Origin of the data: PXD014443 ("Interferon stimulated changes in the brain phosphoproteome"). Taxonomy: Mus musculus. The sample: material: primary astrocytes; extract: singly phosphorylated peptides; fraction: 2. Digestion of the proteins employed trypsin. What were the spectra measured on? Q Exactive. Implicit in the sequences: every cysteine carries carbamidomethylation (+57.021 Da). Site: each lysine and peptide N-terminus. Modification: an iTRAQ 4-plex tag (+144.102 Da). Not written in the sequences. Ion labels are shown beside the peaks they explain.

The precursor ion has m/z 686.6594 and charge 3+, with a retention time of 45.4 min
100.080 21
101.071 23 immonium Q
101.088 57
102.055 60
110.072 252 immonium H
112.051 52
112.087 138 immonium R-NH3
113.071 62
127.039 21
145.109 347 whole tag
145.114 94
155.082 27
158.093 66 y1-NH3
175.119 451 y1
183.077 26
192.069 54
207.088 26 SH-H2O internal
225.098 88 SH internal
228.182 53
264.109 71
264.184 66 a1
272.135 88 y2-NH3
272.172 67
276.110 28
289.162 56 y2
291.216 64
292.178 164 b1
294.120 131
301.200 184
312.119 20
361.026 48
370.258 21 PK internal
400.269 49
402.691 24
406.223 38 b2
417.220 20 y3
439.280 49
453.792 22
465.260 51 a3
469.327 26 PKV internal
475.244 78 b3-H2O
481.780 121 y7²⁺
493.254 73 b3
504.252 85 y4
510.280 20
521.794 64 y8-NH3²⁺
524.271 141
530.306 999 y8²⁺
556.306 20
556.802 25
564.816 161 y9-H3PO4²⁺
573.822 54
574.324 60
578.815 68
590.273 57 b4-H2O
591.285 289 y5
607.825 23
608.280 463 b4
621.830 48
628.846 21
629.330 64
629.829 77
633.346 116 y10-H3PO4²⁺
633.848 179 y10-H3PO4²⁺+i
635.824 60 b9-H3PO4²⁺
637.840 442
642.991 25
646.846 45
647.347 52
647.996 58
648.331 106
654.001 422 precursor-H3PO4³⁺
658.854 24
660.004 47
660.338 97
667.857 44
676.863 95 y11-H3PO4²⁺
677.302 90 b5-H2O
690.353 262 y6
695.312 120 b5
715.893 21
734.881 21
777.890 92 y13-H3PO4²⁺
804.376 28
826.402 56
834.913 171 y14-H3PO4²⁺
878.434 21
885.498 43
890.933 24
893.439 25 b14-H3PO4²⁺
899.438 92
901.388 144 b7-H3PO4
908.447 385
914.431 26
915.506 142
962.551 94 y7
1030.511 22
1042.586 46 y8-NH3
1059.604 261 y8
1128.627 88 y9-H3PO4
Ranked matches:
#1 FNSDSHS[+79.9663]PKVSSQNR	0.99
Mods: phosphorylation on S7; Calculated mass: 2056.9571 Da; Precursor neutral mass: 2056.956 Da